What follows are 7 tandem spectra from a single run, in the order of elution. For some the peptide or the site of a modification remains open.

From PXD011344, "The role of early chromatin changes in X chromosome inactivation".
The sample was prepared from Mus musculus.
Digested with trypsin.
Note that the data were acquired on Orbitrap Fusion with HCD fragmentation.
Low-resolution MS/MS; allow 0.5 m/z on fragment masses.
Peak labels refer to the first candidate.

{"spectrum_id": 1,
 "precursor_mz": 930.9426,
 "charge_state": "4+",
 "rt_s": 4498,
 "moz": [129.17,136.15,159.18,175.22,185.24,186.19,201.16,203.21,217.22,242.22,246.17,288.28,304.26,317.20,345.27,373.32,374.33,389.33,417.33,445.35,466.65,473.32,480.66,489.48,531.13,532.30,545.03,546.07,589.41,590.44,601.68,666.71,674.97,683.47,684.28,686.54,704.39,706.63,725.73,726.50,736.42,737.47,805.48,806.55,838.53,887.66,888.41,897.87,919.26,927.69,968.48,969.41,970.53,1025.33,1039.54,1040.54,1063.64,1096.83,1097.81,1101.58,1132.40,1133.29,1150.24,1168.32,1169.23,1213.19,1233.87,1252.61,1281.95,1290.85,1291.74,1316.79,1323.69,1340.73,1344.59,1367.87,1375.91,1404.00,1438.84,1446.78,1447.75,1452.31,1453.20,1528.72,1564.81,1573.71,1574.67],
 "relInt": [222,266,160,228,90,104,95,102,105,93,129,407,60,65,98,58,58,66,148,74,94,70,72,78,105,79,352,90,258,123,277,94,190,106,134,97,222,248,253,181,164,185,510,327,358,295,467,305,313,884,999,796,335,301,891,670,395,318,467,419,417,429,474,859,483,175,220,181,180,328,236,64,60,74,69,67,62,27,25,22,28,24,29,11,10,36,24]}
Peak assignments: 175.22 y1 | 304.26 y2 | 417.33 y3 | 589.41 y5 | 704.39 y6 | 805.48 y7 | 968.48 y8 | 1039.54 y9 | 1252.61 y11 | 1025.33 b18²⁺ | 684.28 b18³⁺ | 1097.81 b20²⁺ | 1133.29 b21²⁺ | 1168.32 b22²⁺ | 1340.73 b25²⁺ | 1063.64 b30³⁺ | 1101.58 b31³⁺ | 1564.81 y15-H2O | 1316.79 b12-H2O | 1233.87 y23-H2O²⁺ or b23²⁺ | 136.15 Y immonium | 590.44 y5 M+1 | 806.55 y7 M+1 | 1040.54 y9 M+1
Top hit: QFCHTVGYPCVVRPSYVLSGAAMNVAYTDGDLER with an M+2 precursor - 98%
Share of listed intensity explained: 42% | Protein: Multifunctional protein CAD (Cad, B2RQC6)

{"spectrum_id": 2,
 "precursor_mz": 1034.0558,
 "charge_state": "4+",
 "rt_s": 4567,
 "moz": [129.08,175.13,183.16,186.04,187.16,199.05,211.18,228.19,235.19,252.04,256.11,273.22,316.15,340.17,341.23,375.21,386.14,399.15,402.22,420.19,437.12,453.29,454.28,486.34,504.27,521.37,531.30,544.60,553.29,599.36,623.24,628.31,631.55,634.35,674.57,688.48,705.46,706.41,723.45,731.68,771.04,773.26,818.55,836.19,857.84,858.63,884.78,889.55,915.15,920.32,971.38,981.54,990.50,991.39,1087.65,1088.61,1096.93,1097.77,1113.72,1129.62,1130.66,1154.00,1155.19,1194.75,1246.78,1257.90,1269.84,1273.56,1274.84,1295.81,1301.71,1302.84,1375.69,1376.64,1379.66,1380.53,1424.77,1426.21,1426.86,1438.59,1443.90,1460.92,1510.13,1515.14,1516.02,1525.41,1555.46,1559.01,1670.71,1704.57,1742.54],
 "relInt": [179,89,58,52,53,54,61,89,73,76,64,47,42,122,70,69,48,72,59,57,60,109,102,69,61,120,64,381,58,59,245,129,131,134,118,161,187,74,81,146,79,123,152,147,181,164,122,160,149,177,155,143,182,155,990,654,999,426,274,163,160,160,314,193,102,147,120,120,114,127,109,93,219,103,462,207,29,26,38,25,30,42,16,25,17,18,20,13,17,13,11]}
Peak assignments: 175.13 y1 | 705.46 y7 | 818.55 y8 | 889.55 y9 | 990.50 y10 | 1087.65 y11 | 544.60 y11²⁺ | 1096.93 y21²⁺ | 1154.00 y22²⁺ | 1274.84 y24²⁺ | 1379.66 y26²⁺ | 920.32 y26³⁺ | 186.04 b2 | 273.22 b3 | 375.21 b7²⁺ | 531.30 b10²⁺ | 1375.69 b13 | 316.15 y3-NH3 | 256.11 b3-NH3 | 521.37 y5 or b5 | 634.35 y6 or b6 | 688.48 b13²⁺ or y7-NH3 | 706.41 y7 M+1 | 1088.61 y11 M+1 | 1376.64 b13 M+1
Top hit: QGSFTIDKPSSNIPIELIPHIN(deam)KQNSSVPTALALTSASR - 25%; or QGSFTIDKPSSNIPIELIPHINKQ(deam)NSSVPTALALTSASR - 20%; or QGSFTIDKPSSNIPIELIPHINKQN(deam)SSVPTALALTSASR - 20%; or QGSFTIDKPSSNIPIELIPHINKQNSSVPTALALTSASR with an M+1 precursor - 20%
Protein: Centrosomal protein of 170 kDa (Cep170, Q6A065)

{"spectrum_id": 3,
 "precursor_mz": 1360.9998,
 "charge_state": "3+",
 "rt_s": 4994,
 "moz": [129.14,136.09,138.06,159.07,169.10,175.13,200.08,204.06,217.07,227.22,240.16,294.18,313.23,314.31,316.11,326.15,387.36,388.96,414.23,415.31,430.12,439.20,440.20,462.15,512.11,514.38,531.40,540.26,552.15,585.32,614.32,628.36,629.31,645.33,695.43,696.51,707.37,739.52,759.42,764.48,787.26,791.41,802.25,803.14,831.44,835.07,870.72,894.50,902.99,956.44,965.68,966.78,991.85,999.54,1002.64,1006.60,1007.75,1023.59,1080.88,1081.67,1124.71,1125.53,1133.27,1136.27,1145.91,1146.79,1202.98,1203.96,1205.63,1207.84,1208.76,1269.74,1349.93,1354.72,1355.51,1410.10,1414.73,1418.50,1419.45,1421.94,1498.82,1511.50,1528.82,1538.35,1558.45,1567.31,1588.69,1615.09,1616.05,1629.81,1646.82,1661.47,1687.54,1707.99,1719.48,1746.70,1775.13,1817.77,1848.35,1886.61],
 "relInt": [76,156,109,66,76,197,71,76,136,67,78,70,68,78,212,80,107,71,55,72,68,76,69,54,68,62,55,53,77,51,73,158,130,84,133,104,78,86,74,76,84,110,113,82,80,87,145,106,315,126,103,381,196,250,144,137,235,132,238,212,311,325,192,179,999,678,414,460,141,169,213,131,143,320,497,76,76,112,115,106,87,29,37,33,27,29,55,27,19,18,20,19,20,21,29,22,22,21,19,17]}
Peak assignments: 175.13 y1 | 387.36 y3 | 956.44 y8 | 1080.88 y18²⁺ | 835.07 y21³⁺ | 1006.60 b8 | 902.99 b15²⁺ | 227.22 b2-NH3 | 966.78 y16²⁺ or y24-H2O³⁺ | 1354.72 prec-H2O³⁺ | 136.09 Y immonium
Top hit: SREYQLNDSASYYLNDLDRISQTNYIPTQQDVLR with an M+2 precursor - 65%

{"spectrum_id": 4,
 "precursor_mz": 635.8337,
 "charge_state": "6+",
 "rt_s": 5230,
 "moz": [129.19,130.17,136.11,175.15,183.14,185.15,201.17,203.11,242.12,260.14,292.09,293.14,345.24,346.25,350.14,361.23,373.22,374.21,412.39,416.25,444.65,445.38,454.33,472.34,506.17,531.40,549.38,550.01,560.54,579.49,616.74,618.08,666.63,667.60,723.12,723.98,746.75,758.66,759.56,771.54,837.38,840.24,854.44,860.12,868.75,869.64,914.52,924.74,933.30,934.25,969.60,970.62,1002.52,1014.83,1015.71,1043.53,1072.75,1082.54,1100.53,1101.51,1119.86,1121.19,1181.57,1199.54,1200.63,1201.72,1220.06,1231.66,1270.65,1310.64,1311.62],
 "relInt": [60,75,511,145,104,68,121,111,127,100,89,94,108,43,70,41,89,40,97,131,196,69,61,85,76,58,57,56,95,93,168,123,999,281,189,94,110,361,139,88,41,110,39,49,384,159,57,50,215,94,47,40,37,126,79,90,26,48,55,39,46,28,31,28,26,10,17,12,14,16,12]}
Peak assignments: 175.15 y1 | 416.25 y4 | 531.40 y5 | 549.38 y10²⁺ | 666.63 y12²⁺ | 723.12 y13²⁺ | 758.66 y14²⁺ | 840.24 y15²⁺ | 868.75 y16²⁺ | 933.30 y17²⁺ | 1014.83 y18²⁺ | 1119.86 y20²⁺ | 203.11 b2 | 260.14 b3 | 373.22 b4 | 472.34 b5 | 185.15 b2-H2O | 242.12 b3-H2O | 454.33 b5-H2O | 345.24 a4 | 618.08 y11²⁺ or b13²⁺ | 136.11 Y immonium
Top hit: TTGIVMDSGDGVTHTVPIYEGYALPHAILRLDLAGR with an M+1 precursor - 85%
Share of listed intensity explained: 55%

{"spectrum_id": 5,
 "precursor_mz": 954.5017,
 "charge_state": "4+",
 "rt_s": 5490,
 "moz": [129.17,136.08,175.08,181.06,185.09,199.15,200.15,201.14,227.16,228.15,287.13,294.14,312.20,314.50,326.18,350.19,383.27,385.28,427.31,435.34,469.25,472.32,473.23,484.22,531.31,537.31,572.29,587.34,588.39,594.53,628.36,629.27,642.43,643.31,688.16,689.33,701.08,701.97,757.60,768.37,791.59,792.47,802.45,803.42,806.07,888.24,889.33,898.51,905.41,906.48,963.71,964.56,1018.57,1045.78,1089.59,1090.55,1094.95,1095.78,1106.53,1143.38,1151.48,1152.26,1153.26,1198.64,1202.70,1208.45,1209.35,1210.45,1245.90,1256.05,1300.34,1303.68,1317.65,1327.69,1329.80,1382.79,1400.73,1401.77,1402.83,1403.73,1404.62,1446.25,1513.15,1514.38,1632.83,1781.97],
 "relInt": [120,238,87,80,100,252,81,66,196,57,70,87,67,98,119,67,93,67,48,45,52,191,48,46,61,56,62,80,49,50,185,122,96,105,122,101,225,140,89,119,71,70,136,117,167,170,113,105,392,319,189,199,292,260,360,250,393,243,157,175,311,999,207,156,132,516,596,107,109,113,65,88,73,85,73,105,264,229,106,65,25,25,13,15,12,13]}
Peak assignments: 175.08 y1 | 385.28 y3 | 472.32 y4 | 587.34 y5 | 294.14 y5²⁺ | 802.45 y7 | 905.41 y8 | 1018.57 y9 | 1089.59 y10 | 1202.70 y11 | 1303.68 y12 | 1400.73 y13 | 701.08 y13²⁺ | 757.60 y14²⁺ | 227.16 b2 | 326.18 b3 | 312.20 b6²⁺ | 1327.69 b12 | 963.71 b18²⁺ | 1094.95 b20²⁺ | 1151.48 b21²⁺ | 768.37 b21³⁺ | 1208.45 b22²⁺ | 806.07 b22³⁺ | 1382.79 y13-H2O | 199.15 a2 | 136.08 Y immonium | 473.23 y4 M+1 | 1090.55 y10 M+1 | 1401.77 y13 M+1
Top hit: LLVVTD(-h2o)PRADHQPLTEASYVNLPTIALCNTDSPLR - 35%; or LLVVT(-h2o)DPRADHQPLTEASYVNLPTIALCNTDSPLR - 25%; or LLVVTDPRAD(-h2o)HQPLTEASYVNLPTIALCNTDSPLR - 20%
The peaks do not settle the modification site.

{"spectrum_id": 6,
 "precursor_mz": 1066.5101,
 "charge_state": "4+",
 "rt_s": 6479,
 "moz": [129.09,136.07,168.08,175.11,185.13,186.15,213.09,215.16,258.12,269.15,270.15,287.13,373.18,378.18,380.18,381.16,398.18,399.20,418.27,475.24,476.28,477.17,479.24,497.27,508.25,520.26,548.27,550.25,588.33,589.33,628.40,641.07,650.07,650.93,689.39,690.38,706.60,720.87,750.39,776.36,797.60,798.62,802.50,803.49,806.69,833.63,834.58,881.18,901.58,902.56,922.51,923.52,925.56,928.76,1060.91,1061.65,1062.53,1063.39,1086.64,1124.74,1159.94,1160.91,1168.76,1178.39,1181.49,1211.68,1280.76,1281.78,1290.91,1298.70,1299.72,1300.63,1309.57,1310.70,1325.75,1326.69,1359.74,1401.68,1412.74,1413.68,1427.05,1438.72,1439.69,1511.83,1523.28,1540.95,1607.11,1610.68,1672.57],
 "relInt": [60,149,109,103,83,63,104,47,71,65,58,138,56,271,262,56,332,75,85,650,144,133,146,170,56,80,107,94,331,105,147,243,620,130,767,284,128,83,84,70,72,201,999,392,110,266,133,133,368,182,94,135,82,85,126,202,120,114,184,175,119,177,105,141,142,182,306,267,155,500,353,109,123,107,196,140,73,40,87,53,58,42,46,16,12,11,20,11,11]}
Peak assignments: 175.11 y1 | 418.27 y3 | 475.24 y4 | 588.33 y5 | 689.39 y6 | 802.50 y7 | 901.58 y8 | 1086.64 y10 | 1298.70 y12 | 650.07 y12²⁺ | 706.60 y13²⁺ | 1540.95 y14 | 1124.74 y20²⁺ | 1211.68 y22²⁺ | 1290.91 y24²⁺ | 380.18 b3 | 479.24 b4 | 550.25 b5 | 925.56 b8 | 1511.83 b13 | 1280.76 b24²⁺ | 1427.05 b26²⁺ | 287.13 y2-NH3 | 750.39 a7 or y20³⁺ | 136.07 Y immonium | 381.16 b3 M+1 | 476.28 y4 M+1 | 589.33 y5 M+1 | 690.38 y6 M+1 | 803.49 y7 M+1 | 902.56 y8 M+1 | 1299.72 y12 M+1
Top hit: LCYVALDFEQE(-h2o)M(ox)ATAASSSSLEKSYELPDGQVITIGNER - 30%; or LCYVALDFE(-h2o)QEM(ox)ATAASSSSLEKSYELPDGQVITIGNER - 30%; or LCYVALD(-h2o)FEQEM(ox)ATAASSSSLEKSYELPDGQVITIGNER - 10%; or LCYVALDFEQEM(ox)AT(-h2o)AASSSSLEKSYELPDGQVITIGNER - 10%
The peaks do not settle the modification site.

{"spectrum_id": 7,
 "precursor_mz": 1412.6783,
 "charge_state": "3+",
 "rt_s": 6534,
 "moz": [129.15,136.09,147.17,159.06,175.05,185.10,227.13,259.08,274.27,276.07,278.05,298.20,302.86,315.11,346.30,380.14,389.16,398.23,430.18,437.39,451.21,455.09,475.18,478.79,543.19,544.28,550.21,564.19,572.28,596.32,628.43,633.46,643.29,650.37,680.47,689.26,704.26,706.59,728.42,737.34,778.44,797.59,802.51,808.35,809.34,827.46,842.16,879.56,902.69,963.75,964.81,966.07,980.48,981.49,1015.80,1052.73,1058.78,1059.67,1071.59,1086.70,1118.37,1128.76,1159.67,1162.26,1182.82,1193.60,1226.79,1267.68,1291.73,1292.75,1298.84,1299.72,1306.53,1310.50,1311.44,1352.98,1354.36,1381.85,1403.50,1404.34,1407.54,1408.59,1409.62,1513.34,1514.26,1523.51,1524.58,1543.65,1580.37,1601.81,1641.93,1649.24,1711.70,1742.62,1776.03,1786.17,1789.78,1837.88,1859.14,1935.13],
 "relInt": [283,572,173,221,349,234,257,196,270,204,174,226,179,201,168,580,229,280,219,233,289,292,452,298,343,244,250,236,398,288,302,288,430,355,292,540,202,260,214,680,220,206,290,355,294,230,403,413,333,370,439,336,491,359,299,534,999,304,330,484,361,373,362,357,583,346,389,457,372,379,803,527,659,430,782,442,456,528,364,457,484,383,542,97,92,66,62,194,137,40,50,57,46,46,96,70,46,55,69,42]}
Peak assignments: 175.05 y1 | 475.18 y4 | 689.26 y6 | 802.51 y7 | 1086.70 y10 | 1298.84 y12 | 706.59 y13²⁺ | 827.46 y23³⁺ | 380.14 b3 | 550.21 b5 | 778.44 b7 | 1052.73 b20²⁺ | 451.21 y8²⁺ or a4 | 1311.44 y25²⁺ or b11 | 136.09 Y immonium | 1299.72 y12 M+1
Top hit: LCYVALDFEQEMATAASSSSLEKGYELPDGQVITIGNER with an M+1 precursor - 85%
Share of listed intensity explained: 23% | Protein: Cytoskeletal beta-actin (Actb, O89054)